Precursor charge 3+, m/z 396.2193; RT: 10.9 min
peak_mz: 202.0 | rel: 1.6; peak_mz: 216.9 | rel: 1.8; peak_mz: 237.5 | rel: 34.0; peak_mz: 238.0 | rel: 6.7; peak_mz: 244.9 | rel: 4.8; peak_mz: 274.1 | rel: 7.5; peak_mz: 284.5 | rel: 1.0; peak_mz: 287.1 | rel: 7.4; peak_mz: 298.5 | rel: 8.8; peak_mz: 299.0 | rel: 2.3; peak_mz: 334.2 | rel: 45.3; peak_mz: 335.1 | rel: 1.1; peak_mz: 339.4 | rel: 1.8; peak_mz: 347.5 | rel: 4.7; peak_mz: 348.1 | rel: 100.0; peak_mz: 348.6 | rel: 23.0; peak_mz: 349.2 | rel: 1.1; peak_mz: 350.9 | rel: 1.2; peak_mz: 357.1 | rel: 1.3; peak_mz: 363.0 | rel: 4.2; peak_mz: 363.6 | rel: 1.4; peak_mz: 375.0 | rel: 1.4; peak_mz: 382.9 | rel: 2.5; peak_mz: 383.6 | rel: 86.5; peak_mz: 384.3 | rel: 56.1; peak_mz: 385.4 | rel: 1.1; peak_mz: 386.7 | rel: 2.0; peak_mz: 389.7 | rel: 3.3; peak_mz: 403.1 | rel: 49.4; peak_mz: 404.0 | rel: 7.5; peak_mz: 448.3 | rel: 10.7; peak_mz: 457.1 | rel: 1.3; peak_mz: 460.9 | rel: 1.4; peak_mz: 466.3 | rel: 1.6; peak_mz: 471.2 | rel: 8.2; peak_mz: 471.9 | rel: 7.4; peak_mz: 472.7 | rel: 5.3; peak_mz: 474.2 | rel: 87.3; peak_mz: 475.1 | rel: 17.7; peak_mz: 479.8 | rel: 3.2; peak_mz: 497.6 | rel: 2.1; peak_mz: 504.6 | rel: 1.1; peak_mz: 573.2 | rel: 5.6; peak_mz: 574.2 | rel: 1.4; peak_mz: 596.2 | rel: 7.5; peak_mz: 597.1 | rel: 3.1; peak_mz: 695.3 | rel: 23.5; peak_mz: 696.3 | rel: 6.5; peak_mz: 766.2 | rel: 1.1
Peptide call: EVKEQVAEVR 99%
Modified residues: none; Elemental formula: C50H87N15O18; Explained intensity: 71%; Backbone bonds with an ion: 5 of 9; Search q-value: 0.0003; Organism: Homo sapiens; Peptide ends: one end was not made by the enzyme
Peaks accounted for:
| m/z | ion |
|---|---|
| 274.1 | y(2) |
| 403.1 | y(3) |
| 474.2 | y(4) |
| 237.5 | y(4)^2 |
| 573.2 | y(5) |
| 287.1 | y(5)^2 |
| 479.8 | y(8)^2 |
| 596.2 | b(5)-H2O |
| 298.5 | b(5)-H2O^2 |
| 695.3 | b(6)-H2O |
| 348.1 | b(6)-H2O^2 |
| 383.6 | b(7)-H2O^2 |
| 448.3 | b(8)-H2O^2 |
| 471.2 | y(8)-NH3^2 or y(8)-H2O^2 |
| 404.0 | y(3) 13C |
| 475.1 | y(4) 13C |
| 574.2 | y(5) 13C |
| 597.1 | b(5)-H2O 13C |
| 696.3 | b(6)-H2O 13C |

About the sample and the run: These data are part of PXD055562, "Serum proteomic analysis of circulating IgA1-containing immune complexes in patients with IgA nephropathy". Sample from Homo sapiens. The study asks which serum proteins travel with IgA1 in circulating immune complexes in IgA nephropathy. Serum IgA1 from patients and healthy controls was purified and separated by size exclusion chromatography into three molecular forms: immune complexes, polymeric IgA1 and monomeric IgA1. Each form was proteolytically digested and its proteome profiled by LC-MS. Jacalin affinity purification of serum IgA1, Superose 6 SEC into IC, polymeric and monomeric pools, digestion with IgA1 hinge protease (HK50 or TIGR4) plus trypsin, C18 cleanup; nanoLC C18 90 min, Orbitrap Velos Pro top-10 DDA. The sample was digested using trypsin. Spectra from LTQ Orbitrap Velos. MS2 resolution: low (0.5 m/z tolerance).